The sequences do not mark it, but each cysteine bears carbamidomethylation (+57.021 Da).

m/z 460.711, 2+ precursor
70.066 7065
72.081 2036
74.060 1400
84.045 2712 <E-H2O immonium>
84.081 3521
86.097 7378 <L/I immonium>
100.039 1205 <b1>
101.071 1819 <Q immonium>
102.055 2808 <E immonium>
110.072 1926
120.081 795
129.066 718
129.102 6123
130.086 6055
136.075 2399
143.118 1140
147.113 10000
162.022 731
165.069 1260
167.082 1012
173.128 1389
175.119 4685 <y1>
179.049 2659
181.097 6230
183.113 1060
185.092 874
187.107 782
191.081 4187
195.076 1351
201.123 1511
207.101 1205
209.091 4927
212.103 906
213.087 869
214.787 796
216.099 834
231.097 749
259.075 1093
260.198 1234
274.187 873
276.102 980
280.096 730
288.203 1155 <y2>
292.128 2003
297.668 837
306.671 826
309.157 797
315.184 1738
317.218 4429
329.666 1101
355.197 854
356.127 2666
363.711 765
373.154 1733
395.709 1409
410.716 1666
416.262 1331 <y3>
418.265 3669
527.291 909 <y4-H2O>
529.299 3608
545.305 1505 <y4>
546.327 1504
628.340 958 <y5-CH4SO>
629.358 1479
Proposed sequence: (ac)-GEM(ox)EQLR - favoured, 65%; else EMDEQIR - outside chance, 25%
More than one peptide fits the precursor and some of the fragments.
Observed mass: 919.407 Da

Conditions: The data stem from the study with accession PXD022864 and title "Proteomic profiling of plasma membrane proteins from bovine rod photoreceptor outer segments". Species in the dataset: Bos taurus and Mus musculus. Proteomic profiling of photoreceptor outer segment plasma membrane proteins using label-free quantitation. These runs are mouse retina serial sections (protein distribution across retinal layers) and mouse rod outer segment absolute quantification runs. enzyme=trypsin. Acquisition: HCD on Q Exactive HF.